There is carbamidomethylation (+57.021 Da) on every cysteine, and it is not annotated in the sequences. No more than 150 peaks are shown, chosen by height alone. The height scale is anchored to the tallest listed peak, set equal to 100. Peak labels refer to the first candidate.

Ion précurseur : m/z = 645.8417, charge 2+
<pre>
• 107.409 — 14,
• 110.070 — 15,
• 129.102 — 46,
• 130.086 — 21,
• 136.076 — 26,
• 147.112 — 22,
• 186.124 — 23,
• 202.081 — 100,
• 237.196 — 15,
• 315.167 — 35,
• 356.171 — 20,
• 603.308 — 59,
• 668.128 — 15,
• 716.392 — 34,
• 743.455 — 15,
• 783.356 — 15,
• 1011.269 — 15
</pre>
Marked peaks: b2 202.081 | y7 603.308 | y1-H2O 129.102 | b3 315.167 | y8 716.392 | y2-H2O 186.124 | y1 147.112 | y1-NH3 130.086
Best match: SNILM(+15.99)IGPTGSGK (strong, 90%)
Formula: C54H95N15O19S; Share of listed intensity explained: 69%; Bonds covered: 5 of 12; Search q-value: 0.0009; Source protein: ATP-dependent Clp protease ATP-binding subunit ClpX (clpX, Q04JH9); Residues: 113-125; Observed mass: 1289.669 Da

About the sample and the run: The study covers Streptococcus pneumoniae TIGR4 and Streptococcus pneumoniae D39. Proteins were digested with trypsin. Run on Q Exactive HF.